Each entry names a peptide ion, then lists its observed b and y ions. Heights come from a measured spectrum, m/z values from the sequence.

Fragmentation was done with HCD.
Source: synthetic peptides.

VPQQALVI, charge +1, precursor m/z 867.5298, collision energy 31
197.13 11 b2
231.17 2 y2
325.19 13 b3
453.25 35 b4
524.28 68 b5
543.35 3 y5
637.37 100 b6
736.44 32 b7
768.46 12 y7

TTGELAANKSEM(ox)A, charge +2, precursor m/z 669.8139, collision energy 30
203.10 57 b2
237.09 36 y2
260.12 11 b3
366.13 3 y3
389.17 47 b4
443.74 3 b9 2+
453.16 4 y4
502.25 16 b5
573.29 8 b6
581.26 19 y5
625.29 3 b12 2+
644.33 4 b7
695.30 38 y6
766.34 78 y7
837.38 100 y8
886.46 8 b9
950.46 49 y9
973.49 4 b10
1079.50 7 y10
1102.54 14 b11
1136.53 32 y11

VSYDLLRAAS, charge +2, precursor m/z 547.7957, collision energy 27
106.05 6 y1
177.09 5 y2
187.11 46 b2
248.12 2 y3
350.17 1 b3
404.23 23 y4
424.24 9 b7 2+
454.75 16 y8 2+
459.76 15 b8 2+
465.20 11 b4
495.27 5 b9 2+
498.26 1 y9 2+
517.31 43 y5
578.28 4 b5
630.39 39 y6
691.37 2 b6
745.42 70 y7
847.47 9 b7
908.48 100 y8
918.50 12 b8
989.54 7 b9
995.52 75 y9

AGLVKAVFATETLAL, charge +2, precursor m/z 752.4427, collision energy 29
132.10 16 y1
203.14 59 y2
242.15 34 b3
316.22 11 y3
341.22 32 b4
393.75 2 b8 2+
417.27 7 y4
429.27 16 b9 2+
469.31 11 b5
479.79 41 b10 2+
540.35 27 b6
544.31 48 b11 2+
546.31 2 y5
594.83 100 b12 2+
639.42 75 b7
651.38 5 b13 2+
686.90 5 b14 2+
786.49 41 b8
857.52 75 b9
958.57 36 b10
1087.61 30 b11
1188.66 43 b12
1301.75 5 b13

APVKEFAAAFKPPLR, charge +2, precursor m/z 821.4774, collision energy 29
169.10 38 b2
175.12 19 y1
268.17 26 b3
288.20 3 y2
385.26 7 y3
396.26 21 b4
482.31 100 y4
525.30 31 b5
559.33 6 y10 2+
610.40 24 y5
623.85 5 y11 2+
672.37 25 b6
687.90 64 y12 2+
737.43 7 y13 2+
743.41 28 b7
757.47 39 y6
785.96 29 y14 2+
814.45 24 b8
828.51 51 y7
885.48 20 b9
899.55 62 y8
970.58 62 y9
1032.55 19 b10
1117.65 85 y10
1160.65 17 b11
1246.69 91 y11
1257.70 2 b12
1374.79 27 y12
1467.84 4 b14
1473.86 18 y13

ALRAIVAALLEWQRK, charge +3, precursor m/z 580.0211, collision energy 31
147.11 21 y1
303.21 5 y2
309.18 17 y4 2+
348.23 17 b7 2+
373.70 11 y5 2+
383.75 27 b8 2+
430.24 28 y6 2+
431.27 16 y3
440.29 19 b9 2+
486.78 17 y7 2+
496.83 7 b10 2+
522.30 12 y8 2+
525.35 8 b5
617.35 49 y4
624.42 16 b6
695.46 29 b7
699.42 8 y12 2+
746.39 83 y5
766.49 100 b8
796.48 8 b14 2+
859.48 63 y6
879.58 72 b9
972.56 13 y7
992.66 11 b10
1043.60 5 y8
1121.70 9 b11

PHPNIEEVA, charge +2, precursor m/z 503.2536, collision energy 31
189.12 18 y2
235.12 15 b2
280.15 1 b5 2+
344.67 17 b6 2+
409.20 20 b7 2+
446.21 10 b4
447.21 2 y4
559.30 22 b5
560.29 4 y5
688.34 28 b6
771.39 1 y7
817.38 100 b7
916.45 5 b8

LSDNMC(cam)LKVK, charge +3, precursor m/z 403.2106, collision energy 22
147.11 4 y1
201.12 6 b2
246.18 3 y2
374.28 2 y3
389.72 1 y6 2+
446.74 11 y7 2+
487.36 3 y4
504.25 30 y8 2+
547.77 100 y9 2+
647.39 5 y5
778.43 3 y6
892.47 2 y7

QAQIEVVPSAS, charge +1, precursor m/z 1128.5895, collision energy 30
200.10 26 b2
328.16 91 b3
361.17 47 y4
441.25 37 b4
460.24 20 y5
570.29 67 b5
669.36 100 b6
768.43 29 b7
1023.55 4 b10

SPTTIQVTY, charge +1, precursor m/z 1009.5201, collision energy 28
182.08 3 y1
185.09 7 b2
283.13 12 y2
286.14 8 b3
382.20 4 y3
387.19 55 b4
500.27 59 b5
510.26 22 y4
623.34 4 y5
628.33 100 b6
724.39 1 y6
727.40 74 b7
828.45 16 b8
922.49 2 y8

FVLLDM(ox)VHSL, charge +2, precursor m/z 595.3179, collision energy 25
132.10 2 y1
247.14 58 b2
356.19 7 y3
360.23 23 b3
415.71 2 y7 2+
455.26 2 y4
472.25 29 y8 2+
473.31 3 b4
521.78 4 y9 2+
588.34 1 b5
602.30 4 y5
717.32 41 y6
830.41 46 y7
943.49 100 y8
1042.56 6 y9